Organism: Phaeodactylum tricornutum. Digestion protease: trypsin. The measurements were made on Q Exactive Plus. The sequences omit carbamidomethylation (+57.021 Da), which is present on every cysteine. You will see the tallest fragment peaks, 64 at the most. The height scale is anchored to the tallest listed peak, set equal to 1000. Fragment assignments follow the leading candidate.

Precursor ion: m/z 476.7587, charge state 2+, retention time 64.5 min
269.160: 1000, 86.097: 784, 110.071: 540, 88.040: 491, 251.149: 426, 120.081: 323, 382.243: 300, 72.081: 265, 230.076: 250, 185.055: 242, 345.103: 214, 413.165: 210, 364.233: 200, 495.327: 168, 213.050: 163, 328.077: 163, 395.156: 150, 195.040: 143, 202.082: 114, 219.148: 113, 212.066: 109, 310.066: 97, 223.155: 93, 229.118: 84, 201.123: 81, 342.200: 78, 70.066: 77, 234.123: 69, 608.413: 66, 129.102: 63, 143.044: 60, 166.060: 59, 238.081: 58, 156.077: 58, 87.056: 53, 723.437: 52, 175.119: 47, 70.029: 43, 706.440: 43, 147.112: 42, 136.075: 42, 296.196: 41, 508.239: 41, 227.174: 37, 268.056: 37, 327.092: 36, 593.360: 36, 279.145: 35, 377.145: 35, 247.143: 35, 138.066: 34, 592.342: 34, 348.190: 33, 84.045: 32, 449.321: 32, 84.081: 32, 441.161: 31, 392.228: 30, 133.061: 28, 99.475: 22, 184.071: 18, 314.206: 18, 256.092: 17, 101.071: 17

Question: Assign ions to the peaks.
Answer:
269.160 → y(2)
382.243 → y(3)
495.327 → y(4)
608.413 → y(5)
723.437 → y(6)
230.076 → b(2)
345.103 → b(3)
251.149 → y(2)-H2O
364.233 → y(3)-H2O
212.066 → b(2)-H2O
213.050 → b(2)-NH3
327.092 → b(3)-H2O
328.077 → b(3)-NH3
441.161 → b(4)-NH3
88.040 → a(1)
202.082 → a(2)
201.123 → internal DL-CO
227.174 → internal LI
229.118 → internal DL
342.200 → internal DLI
86.097 → imm(L/I)
87.056 → imm(N)
110.071 → imm(H)

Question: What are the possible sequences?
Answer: DNDLILHL, probability 99%

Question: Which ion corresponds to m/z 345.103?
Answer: The ion at m/z 345.103 is b(3), corresponding to the first 3 residues (DND), charge 1+.

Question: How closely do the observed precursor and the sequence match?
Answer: Error +0.3 ppm vs. calculated m/z 476.7585.

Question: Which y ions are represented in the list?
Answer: y2, y3, y4, y5 and y6.